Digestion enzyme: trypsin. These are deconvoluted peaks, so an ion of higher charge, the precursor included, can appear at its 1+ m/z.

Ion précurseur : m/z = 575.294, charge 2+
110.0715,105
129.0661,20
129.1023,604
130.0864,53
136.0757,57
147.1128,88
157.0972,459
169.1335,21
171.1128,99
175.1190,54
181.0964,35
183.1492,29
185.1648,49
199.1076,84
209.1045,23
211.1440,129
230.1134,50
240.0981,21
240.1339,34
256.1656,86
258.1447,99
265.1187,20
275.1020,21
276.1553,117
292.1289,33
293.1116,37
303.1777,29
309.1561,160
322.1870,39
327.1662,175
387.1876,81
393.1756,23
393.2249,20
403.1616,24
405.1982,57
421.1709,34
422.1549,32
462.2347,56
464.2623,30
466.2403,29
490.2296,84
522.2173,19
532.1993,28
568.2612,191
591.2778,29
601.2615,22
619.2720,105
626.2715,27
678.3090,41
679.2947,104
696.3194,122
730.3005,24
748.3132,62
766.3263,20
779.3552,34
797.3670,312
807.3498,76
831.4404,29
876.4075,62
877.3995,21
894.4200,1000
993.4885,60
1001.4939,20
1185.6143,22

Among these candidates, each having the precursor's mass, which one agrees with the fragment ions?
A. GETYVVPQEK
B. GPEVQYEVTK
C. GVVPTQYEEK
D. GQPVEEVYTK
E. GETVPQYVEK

Candidate C, GVVPTQYEEK. Matched b and y fragment ions: 2 for A, 1 for B, 10 for C, 1 for D and 3 for E.

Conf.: 0.99
Fragment assignments:
147.1128	y1+
276.1553	y2+
405.1982	y3+
568.2612	y4+
696.3194	y5+
797.3670	y6+
894.4200	y7+
993.4885	y8+
157.0972	b2+
256.1656	b3+
130.0864	y1-NH3+
258.1447	y2-H2O+
387.1876	y3-H2O+
678.3090	y5-H2O+
679.2947	y5-NH3+
779.3552	y6-H2O+
876.4075	y7-H2O+
877.3995	y7-NH3+
129.1023	a2+
171.1128	PT-CO internal
181.0964	PT-H2O internal
199.1076	PT internal
230.1134	TQ internal
265.1187	YE-CO internal
275.1020	YE-H2O internal
292.1289	QY internal
293.1116	YE internal
309.1561	PTQ-H2O internal
327.1662	PTQ internal
393.1756	TQY internal
403.1616	QYE-H2O internal
421.1709	QYE internal
422.1549	YEE internal
490.2296	PTQY internal
522.2173	TQYE internal
619.2720	PTQYE internal
748.3132	PTQYEE internal
136.0757	immonium Y